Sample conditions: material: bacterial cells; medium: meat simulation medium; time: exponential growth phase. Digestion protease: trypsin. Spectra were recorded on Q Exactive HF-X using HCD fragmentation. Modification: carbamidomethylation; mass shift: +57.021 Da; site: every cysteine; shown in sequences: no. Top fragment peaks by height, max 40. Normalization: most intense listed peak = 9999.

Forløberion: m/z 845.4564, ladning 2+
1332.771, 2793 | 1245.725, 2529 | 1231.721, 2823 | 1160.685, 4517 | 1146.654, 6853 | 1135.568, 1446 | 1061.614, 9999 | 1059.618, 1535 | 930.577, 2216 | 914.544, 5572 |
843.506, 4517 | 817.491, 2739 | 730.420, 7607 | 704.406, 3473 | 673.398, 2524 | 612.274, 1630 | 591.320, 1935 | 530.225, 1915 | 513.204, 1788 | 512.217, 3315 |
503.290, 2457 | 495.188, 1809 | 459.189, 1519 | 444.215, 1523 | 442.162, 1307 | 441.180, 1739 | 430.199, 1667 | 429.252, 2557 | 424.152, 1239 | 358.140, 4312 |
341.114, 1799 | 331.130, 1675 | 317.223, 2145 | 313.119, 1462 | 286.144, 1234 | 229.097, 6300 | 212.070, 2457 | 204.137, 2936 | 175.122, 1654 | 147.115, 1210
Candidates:
1. NNETAVFALGGLGEIGK	0.99
Modifications: none
Chemical formula: C74H120N20O25
Share of listed intensity explained: 67%
Cleavages seen: 13 of 16
From protein: Ribonuclease J (rnjA, A0A1D2KE14)
Ion assignments: 1061.614 [y11] | 730.420 [y8] | 229.097 [b2] | 914.544 [y10] | 843.506 [y9] | 1160.685 [y12] | 358.140 [b3] | 512.217 [b5-H2O] | 204.137 [y2] | 1231.721 [y13] | 1332.771 [y14] | 673.398 [y7] | 212.070 [b2-NH3] | 503.290 [y5] | 317.223 [y3] | 530.225 [b5] | 341.114 [b3-NH3] | 513.204 [b5-NH3] | 441.180 [b4-H2O] | 612.274 [b6-NH3] | 459.189 [b4] | 442.162 [b4-NH3] | 147.115 [y1]
Another precursor seems to contribute: IGDSAVSELILTDTVR, 2+, precursor 844.97. Ions: 175.122 [y1] | 286.144 [b3] | 444.215 [b5] | 591.320 [y5] | 704.406 [y6] | 817.491 [y7] | 930.577 [y8] | 1059.618 [y9] | 1146.654 [y10] | 1245.725 [y11]